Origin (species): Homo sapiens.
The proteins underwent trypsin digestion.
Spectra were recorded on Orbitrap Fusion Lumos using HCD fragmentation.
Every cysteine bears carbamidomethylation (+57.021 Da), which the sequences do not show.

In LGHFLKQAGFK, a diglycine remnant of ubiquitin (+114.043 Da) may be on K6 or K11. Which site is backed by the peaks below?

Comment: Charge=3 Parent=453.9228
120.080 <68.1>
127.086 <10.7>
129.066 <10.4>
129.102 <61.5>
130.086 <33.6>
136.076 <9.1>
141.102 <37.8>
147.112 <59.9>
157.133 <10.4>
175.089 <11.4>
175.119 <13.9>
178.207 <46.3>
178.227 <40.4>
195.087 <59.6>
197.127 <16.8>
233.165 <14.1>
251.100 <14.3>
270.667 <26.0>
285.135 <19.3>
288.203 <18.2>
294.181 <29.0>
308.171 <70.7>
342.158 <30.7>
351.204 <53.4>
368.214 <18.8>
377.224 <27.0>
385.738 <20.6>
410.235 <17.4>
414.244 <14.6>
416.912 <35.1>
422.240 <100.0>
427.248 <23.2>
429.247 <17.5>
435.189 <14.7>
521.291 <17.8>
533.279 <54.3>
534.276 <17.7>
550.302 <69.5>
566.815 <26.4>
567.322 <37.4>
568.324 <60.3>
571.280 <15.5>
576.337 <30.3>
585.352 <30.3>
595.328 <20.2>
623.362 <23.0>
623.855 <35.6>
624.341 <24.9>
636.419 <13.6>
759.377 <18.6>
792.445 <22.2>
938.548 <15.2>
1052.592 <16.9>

y1 at 147.112, y3 at 351.204 and y4 at 422.240 can be matched with the modification on K6, but not with it on K11. K6 is the site: LGHFLK(gg)QAGFK.

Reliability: 99%
Fragment assignments:
120.080  imm F
129.066  internal-AG
129.102  y1-H2O
130.086  y1-NH3
147.112  y1
195.087  internal-GH
285.135  internal-HF
294.181  y2
308.171  b3
342.158  internal-GHF
351.204  y3
422.240  y4
533.279  y5-NH3
550.302  y5
568.324  b5
595.328  y9²⁺
792.445  y6
1052.592  y8